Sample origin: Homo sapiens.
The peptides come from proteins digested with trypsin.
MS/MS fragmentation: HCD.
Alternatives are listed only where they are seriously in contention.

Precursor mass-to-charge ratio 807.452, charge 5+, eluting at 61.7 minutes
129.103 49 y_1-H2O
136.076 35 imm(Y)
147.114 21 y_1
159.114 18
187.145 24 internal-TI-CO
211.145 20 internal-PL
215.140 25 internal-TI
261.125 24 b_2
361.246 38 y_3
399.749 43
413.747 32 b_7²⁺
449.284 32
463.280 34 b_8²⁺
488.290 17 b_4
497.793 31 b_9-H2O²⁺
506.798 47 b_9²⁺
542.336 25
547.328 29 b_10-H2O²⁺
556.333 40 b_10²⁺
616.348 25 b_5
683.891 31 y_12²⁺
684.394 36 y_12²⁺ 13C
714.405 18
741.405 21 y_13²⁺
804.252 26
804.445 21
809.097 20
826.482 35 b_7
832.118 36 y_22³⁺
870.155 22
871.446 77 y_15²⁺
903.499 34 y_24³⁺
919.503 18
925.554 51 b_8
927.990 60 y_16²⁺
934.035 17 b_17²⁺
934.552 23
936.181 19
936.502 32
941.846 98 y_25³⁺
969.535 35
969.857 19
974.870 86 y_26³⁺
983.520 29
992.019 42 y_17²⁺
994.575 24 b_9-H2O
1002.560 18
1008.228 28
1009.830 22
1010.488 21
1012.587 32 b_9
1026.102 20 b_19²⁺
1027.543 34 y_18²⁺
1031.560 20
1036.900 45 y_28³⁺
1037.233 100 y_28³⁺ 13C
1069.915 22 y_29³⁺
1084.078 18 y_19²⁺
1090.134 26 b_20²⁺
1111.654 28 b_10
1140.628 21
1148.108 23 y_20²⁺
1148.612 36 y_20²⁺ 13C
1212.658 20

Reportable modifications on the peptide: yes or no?
Yep: deamidation on N33.

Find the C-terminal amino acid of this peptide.
Lysine, written K.

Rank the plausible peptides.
{"YPVKQPLVSVVDTIAKQLAQIEMDLKSRTAAYN(+0.98)TLK": 0.99}

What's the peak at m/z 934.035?
The ion b_17²⁺ gives the peak at m/z 934.035; it corresponds to the first 17 residues (YPVKQPLVSVVDTIAKQ), charge 2+.